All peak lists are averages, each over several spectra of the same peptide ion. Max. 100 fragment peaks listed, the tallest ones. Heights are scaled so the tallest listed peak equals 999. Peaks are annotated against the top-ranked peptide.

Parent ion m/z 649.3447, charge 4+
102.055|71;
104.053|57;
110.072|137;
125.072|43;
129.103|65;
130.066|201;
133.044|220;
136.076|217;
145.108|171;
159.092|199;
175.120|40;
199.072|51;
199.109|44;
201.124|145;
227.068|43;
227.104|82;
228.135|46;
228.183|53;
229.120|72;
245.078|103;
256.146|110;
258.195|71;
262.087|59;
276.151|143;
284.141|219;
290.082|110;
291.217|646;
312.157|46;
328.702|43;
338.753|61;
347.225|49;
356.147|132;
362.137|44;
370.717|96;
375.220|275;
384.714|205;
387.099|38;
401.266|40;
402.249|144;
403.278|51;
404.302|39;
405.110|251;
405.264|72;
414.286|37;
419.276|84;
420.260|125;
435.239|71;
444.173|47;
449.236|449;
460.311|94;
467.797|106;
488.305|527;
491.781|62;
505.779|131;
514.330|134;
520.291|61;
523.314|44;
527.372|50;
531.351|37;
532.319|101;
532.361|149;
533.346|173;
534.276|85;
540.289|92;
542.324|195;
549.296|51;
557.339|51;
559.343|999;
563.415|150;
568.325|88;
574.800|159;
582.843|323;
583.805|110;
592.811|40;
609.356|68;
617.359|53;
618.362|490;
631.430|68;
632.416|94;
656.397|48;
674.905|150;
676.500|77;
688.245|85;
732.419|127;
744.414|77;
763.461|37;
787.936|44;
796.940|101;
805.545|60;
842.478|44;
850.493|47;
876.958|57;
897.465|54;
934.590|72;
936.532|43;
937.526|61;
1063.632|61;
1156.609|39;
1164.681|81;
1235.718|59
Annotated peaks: {"291.217": "y1 +K[iTRAQ4plex]", "563.415": "y2 +K[iTRAQ4plex]", "676.500": "y3 +I", "338.753": "y3++", "805.545": "y4 +E", "403.278": "y4++", "934.590": "y5 +E", "467.797": "y5++", "1063.632": "y6 +E", "532.319": "y6++", "1164.681": "y7 +T", "582.843": "y7++", "1235.718": "y8 +A", "618.362": "y8++", "674.905": "y9++ +I", "732.419": "y10++ +D", "796.940": "y11++ +E", "876.958": "y12++ +C[Carbamidomethyl]", "276.151": "b1 +[iTRAQ4plex]-M", "375.220": "b2 +V", "488.305": "b3 +L", "559.343": "b4 +A", "656.397": "b5 +P", "842.478": "b6 +W", "523.314": "y6-H2O++", "609.356": "y8-H2O++", "787.936": "y11-H2O++", "347.225": "a2", "460.311": "a3", "531.351": "a4", "201.124": "int DI-CO", "227.068": "int ED-H2O", "229.120": "int DI", "245.078": "int ED", "256.146": "int PW-CO", "262.087": "int C[Carbamidomethyl]E-CO", "284.141": "int PW", "290.082": "int C[Carbamidomethyl]E", "387.099": "int C[Carbamidomethyl]ED-H2O", "405.110": "int C[Carbamidomethyl]ED", "444.173": "int PWC[Carbamidomethyl]", "688.245": "int PWC[Carbamidomethyl]ED", "102.055": "imm(E)", "104.053": "imm(M)", "133.044": "imm(C(cam))", "159.092": "imm(W)", "145.108": "whole tag"}
Interpretation: [iTRAQ4plex]-MVLAPWC[Carbamidomethyl]EDIATEEEIK[iTRAQ4plex]K[iTRAQ4plex] (99%)
Modifications: an iTRAQ 4-plex tag on the N-terminus, carbamidomethylation on C7, an iTRAQ 4-plex tag on K17 and an iTRAQ 4-plex tag on K18
Theoretical neutral mass: 2593.3497 Da
Cleavages seen: 17 of 17
From protein: Proline--tRNA ligase (proRS, Q8I5R7)
Protein positions: 674-691
Protein's organism: Plasmodium falciparum

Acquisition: Sample source (organism): Plasmodium falciparum. Precursor fragmentation: HCD.